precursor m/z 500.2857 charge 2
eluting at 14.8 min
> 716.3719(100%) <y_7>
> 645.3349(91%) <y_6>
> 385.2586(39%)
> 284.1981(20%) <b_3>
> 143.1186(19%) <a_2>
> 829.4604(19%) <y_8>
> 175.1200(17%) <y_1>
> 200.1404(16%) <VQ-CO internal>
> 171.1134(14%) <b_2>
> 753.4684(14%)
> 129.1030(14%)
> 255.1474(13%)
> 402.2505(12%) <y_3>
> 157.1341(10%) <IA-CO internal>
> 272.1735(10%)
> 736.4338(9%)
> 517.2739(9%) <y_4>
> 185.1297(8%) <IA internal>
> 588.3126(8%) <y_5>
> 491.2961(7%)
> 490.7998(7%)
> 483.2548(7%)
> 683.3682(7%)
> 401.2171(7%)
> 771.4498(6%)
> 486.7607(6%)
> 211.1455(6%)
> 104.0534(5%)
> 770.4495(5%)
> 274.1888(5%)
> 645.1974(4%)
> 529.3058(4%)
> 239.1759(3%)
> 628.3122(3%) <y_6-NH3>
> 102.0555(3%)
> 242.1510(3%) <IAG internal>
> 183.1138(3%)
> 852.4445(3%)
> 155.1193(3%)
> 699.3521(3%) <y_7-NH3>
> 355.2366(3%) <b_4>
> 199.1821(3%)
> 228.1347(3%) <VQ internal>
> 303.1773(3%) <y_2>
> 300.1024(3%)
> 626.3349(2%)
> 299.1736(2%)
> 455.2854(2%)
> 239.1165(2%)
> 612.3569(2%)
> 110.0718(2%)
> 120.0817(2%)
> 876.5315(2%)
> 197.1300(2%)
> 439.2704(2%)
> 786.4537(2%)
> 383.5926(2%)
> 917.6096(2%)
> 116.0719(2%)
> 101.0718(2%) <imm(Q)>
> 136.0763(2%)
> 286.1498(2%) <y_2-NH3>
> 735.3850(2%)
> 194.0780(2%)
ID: GLIAGADVQR
Posterior probability: 99%
Modifications: none
Theoretical neutral mass: 998.5509 Da
Error: +6.0 ppm
Explained intensity: 61%
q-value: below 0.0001
From protein: 3-dehydroquinate synthase (aroB, A0A8S0W3E5)
Species: Acididesulfobacillus acetoxydans

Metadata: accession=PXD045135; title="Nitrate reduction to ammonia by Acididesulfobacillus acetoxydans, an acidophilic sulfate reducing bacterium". Sample species: Acididesulfobacillus acetoxydans. Experimental condition: strain: DSM 29876; material: cells; medium: anoxic basal medium with glycerol and yeast extract; time: mid-exponential phase; treatment: sulfate as electron acceptor (20 mM sulfate). Proteins were proteolysed with trypsin. How were the spectra acquired? On Orbitrap Exploris 480, using HCD.